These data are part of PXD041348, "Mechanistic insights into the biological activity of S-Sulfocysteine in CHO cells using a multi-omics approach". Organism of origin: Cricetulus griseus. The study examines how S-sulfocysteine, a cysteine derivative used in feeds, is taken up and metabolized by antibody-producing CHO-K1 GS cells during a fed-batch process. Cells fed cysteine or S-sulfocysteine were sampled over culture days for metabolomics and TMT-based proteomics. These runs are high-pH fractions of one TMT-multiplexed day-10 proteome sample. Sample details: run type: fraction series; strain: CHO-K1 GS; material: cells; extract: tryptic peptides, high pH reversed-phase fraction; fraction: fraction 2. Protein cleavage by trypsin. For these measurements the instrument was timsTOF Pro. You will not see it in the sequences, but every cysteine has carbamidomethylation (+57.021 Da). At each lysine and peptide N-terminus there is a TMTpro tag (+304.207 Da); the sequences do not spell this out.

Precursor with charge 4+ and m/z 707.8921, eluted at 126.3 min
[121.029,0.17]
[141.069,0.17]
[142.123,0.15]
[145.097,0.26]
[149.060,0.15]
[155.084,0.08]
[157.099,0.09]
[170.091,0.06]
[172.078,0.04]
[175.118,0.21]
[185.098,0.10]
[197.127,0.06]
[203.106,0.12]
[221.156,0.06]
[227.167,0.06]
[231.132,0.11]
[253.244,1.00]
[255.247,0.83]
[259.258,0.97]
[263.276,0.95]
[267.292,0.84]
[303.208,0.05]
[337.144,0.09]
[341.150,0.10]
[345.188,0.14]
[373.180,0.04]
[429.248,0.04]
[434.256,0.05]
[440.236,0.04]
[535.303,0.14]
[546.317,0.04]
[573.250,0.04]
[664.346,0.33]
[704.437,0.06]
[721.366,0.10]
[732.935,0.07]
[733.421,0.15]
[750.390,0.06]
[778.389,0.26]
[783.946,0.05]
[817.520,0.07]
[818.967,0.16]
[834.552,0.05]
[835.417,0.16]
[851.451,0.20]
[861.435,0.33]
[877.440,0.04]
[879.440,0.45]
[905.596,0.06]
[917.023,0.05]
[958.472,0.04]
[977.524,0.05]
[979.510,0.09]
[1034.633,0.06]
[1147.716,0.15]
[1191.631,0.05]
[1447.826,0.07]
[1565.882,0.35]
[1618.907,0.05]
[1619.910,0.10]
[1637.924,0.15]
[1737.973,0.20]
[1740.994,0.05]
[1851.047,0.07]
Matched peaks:
y1: 175.118
y4: 834.552
y5: 905.596
y6: 1034.633
y7: 1147.716
y10^2: 732.935
y11: 1565.882
y12^2: 818.967
y12^3: 546.317
y13: 1737.973
y14: 1851.047
b1: 434.256
b2: 535.303
b3: 664.346
b4: 721.366
b5: 778.389
b6: 879.440
y3-17: 704.437
y4-17: 817.520
y10-17: 1447.826
y12-18: 1618.907
y12-17: 1619.910
y14-18^2: 917.023
b6-18: 861.435
a6: 851.451
Match: ETEGGTVLTATTSELEAINKR (near certain, 99%)
Modified residues: only the fixed ones; Theoretical neutral mass: 2827.5424 Da; Neutral mass: 2827.539 Da